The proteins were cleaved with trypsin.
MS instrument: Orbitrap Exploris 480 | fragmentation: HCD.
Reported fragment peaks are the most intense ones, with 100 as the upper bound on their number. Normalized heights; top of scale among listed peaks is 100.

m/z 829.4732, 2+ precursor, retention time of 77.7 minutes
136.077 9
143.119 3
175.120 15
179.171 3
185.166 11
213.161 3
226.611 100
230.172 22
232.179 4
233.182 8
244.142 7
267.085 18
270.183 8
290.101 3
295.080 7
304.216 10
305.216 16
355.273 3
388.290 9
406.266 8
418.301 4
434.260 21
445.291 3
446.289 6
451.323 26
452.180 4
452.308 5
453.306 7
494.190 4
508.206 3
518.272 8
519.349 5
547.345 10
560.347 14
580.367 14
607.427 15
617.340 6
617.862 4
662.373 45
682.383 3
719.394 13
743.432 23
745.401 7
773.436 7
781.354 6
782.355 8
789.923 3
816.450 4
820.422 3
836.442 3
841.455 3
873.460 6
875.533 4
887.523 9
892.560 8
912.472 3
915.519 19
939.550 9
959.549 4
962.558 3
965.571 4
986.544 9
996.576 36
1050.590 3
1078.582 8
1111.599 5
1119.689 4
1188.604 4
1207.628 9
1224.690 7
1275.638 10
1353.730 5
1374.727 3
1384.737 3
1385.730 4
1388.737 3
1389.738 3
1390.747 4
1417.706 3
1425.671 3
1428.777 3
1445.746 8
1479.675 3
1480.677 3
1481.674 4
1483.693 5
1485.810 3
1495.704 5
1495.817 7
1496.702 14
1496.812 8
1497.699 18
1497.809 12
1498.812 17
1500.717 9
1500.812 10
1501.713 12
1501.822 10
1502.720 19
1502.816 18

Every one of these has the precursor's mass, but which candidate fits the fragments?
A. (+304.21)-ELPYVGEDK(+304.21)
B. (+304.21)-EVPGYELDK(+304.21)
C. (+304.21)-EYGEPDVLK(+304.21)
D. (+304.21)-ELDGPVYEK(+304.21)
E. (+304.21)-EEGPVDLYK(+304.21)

D, i.e. (+304.21)-ELDGPVYEK(+304.21).

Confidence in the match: 99%
Matched peaks: 136.077 = Imm-Y; 305.216 = cleaved tag; 406.266 = a1; 434.260 = b1; 451.323 = y1; 519.349 = a2; 547.345 = b2; 580.367 = y2; 662.373 = b3; 719.394 = b4; 743.432 = y3; 816.450 = b5; 887.523 = a6; 915.519 = b6; 939.550 = y5; 996.576 = y6; 1050.590 = a7; 1078.582 = b7; 1111.599 = y7; 1207.628 = b8; 1224.690 = y8